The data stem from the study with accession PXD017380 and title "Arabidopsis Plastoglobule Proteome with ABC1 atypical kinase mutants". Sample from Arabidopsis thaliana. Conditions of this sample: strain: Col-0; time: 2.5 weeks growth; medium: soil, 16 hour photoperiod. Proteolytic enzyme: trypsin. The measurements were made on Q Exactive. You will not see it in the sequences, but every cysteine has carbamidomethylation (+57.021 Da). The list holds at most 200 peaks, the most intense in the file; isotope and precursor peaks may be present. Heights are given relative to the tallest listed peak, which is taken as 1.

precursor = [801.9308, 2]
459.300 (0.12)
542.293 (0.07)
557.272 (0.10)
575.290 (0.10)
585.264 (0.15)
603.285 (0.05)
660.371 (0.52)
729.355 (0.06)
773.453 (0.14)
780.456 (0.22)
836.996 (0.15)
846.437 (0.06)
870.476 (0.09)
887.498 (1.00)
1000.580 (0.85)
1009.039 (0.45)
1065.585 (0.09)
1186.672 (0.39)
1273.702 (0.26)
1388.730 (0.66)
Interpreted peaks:
- y(4), 459.300
- y(6), 660.371
- y(7), 773.453
- y(8), 887.498
- y(9), 1000.580
- y(10), 1186.672
- y(11), 1273.702
- y(12), 1388.730
- b(5), 603.285
- y(8)-NH3, 870.476
- b(5)-H2O, 585.264
- a(5), 575.290
Top hit: TLDSWINISNLAQK (0.99)
Formula: C71H115N19O23
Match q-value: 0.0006
Residues whose order the peaks leave open: T1-L2, S9-N10, L11-K14